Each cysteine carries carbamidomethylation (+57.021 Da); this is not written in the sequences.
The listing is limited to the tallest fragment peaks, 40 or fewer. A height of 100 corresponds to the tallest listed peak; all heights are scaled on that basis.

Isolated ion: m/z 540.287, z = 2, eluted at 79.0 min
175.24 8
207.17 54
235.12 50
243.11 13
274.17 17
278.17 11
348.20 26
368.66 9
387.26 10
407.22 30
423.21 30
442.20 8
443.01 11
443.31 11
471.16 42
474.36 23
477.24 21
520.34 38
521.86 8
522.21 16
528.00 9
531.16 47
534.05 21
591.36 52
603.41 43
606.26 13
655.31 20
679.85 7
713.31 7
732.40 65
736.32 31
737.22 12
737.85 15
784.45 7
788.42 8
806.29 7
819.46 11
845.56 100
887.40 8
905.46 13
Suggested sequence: SFLEESIVR, almost certain, 99%
Formula: C48H78N12O16
Calculated monoisotopic mass: 1078.5659 Da
Backbone bonds with an ion: 7 of 8
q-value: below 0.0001
Species: Prymnesium parvum
Observed mass: 1078.559 Da
Stretches of unproven order: S1-F2
Peak annotations: y7 (845.56), y6 (732.40), a2 (207.17), b2 (235.12), precursor-H2O++ (531.16), y5 (603.41), y7++ (423.21), b3 (348.20), y4 (474.36), b4 (477.24), y2 (274.17), b8 (905.46), b5 (606.26), y3 (387.26), y1 (175.24), b8-H2O (887.40), b7-H2O (788.42), b7 (806.29)

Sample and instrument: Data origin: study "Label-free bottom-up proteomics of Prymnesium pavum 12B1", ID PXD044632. The sample was obtained from Prymnesium parvum. Bottom-up label-free proteomics of the haptophyte alga Prymnesium parvum strain 12B1, aimed at finding tryptic peptides that confirm expression of the putative giant PKZILLA polyketide synthase proteins. One cell pellet was digested and injected three times as technical replicates. Sample conditions: strain: 12B1; material: lyophilized cell pellet; extract: tryptic peptides (urea/SDS lysate). Proteolysis: trypsin. The peptide ions were fragmented by CID; the mass spectrometer was Orbitrap Fusion. Low-resolution MS/MS; allow 0.5 m/z on fragment masses.